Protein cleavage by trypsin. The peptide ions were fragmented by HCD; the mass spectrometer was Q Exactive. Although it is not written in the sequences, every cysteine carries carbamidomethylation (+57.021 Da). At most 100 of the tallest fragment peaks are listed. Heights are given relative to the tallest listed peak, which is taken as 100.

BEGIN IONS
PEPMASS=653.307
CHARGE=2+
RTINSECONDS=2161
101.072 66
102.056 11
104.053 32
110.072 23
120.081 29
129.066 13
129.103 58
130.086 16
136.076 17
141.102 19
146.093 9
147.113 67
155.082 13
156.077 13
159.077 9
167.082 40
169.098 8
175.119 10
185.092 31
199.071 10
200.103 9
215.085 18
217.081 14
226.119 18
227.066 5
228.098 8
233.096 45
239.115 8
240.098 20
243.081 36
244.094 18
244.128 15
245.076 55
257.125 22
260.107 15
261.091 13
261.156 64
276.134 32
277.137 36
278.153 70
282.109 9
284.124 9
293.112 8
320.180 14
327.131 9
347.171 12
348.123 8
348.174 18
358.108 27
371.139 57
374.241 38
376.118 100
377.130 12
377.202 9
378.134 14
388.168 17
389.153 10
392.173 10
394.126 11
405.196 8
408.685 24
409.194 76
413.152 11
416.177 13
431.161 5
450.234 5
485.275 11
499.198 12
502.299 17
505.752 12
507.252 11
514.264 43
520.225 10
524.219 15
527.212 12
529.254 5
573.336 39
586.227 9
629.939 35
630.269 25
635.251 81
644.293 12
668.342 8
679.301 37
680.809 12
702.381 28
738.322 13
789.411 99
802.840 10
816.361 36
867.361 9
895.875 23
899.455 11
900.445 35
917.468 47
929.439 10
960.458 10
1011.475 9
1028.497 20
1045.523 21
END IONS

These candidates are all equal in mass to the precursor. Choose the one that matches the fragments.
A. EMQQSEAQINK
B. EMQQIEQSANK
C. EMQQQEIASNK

Pick A, EMQQSEAQINK. Tally of matched b and y ions: 11 for A, 7 for B and 7 for C.

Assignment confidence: 99%
Annotation: 101.072 imm Q; 102.056 a_1; 104.053 imm M; 129.103 y_1-H2O; 130.086 y_1-NH3; 147.113 y_1; 233.096 a_2; 243.081 b_2-H2O; 244.128 y_2-NH3; 261.091 b_2; 261.156 y_2; 371.139 b_3-H2O; 374.241 y_3; 388.168 int(MQQ); 389.153 b_3; 416.177 int(QSEA); 450.234 y_8-H2O 2+; 485.275 y_4-NH3; 499.198 b_4-H2O; 502.299 y_4; 514.264 y_9-H2O 2+; 573.336 y_5; 586.227 b_5-H2O; 702.381 y_6; 789.411 y_7; 899.455 y_8-H2O; 900.445 y_8-NH3; 917.468 y_8; 1028.497 y_9-NH3; 1045.523 y_9